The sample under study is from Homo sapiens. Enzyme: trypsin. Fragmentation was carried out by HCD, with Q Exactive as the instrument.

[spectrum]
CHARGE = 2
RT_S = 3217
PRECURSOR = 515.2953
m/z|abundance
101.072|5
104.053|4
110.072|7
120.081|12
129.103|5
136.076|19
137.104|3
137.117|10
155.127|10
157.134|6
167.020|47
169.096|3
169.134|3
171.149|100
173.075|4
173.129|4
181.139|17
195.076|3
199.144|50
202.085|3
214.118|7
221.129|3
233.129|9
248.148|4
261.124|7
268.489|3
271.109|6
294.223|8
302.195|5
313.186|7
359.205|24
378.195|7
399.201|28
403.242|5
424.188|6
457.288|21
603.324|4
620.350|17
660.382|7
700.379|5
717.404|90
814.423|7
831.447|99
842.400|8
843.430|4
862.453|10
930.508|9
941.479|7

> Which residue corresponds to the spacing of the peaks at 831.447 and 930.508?
The separation is 99.061, consistent with valine (V) at residue mass 99.068.

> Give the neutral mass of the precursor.
1028.576 Da, found by subtracting 1.00728 from the m/z and multiplying the difference by 2.

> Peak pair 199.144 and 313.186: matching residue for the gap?
A difference of 114.042 is observed; it matches asparagine (N), residue mass 114.043.

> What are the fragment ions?
y1 +R(+6) (181.139); y2 +L (294.223); y3 +Y (457.288); y4 +Y (620.350); y5 +P (717.404); y5 2+ (359.205); y6 +N (831.447); y7 +V (930.508); b2 +VV (199.144); b3 +N (313.186); y4-NH3 (603.324); y5-NH3 (700.379); y6-NH3 (814.423); a2 (171.149); VN internal (214.118); PY-CO internal (233.129); PY internal (261.124); PYY internal (424.188); Y immonium (136.076)

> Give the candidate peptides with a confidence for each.
VVNPYYLR(+6) (confidence 99%)

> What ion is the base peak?
m/z 171.149 is due to a2, that is, the first 2 residues (VV), charge 1+, minus CO.

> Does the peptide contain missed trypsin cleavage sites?
No missed cleavages.

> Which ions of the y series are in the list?
y1, y2, y3, y4, y5, y6 and y7.

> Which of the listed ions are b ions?
b2 and b3.